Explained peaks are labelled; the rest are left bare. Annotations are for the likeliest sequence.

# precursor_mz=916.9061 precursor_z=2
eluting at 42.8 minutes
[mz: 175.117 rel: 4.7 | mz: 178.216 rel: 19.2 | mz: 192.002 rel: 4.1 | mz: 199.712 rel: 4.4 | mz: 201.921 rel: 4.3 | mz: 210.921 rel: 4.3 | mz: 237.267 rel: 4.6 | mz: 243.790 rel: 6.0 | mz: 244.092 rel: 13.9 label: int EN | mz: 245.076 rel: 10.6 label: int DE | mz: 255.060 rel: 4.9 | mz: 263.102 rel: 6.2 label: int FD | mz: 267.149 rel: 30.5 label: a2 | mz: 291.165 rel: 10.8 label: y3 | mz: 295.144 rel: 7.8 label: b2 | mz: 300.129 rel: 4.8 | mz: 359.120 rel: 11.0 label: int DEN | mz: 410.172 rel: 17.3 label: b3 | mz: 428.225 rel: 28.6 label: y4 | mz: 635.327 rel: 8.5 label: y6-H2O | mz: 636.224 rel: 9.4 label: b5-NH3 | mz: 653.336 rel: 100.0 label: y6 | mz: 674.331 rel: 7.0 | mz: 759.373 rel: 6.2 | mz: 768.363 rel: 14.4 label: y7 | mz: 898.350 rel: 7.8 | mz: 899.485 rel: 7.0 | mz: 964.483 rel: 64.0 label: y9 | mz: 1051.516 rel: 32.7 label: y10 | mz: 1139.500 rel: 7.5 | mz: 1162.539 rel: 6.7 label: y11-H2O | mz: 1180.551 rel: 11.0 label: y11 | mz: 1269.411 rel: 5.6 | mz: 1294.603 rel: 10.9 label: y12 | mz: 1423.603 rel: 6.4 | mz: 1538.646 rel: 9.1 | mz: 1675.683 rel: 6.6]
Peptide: FFDENESPVDPQHGSK
Estimated probability: 99%
Elemental formula: C80H113N21O29
Monoisotopic mass: 1831.8013 Da
Explained intensity: 76%
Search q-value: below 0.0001
Protein: Protein GOLM2 (GOLM2, Q6P4E1)
Order not fixed by the main ion series: P8-V9, P11-Q12, G14-K16

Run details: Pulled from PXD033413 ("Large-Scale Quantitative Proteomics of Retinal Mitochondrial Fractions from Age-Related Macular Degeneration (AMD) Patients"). The analysed material came from Homo sapiens. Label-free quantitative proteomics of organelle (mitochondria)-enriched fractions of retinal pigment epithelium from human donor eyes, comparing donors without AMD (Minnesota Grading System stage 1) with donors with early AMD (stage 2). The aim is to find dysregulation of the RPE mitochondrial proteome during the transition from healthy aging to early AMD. Recorded for this sample: material: retinal pigment epithelium, organelle-enriched fraction; clinical group: early AMD (Minnesota Grading System stage 2). Cleavage enzyme: trypsin. What were the spectra measured on? Orbitrap Fusion Lumos.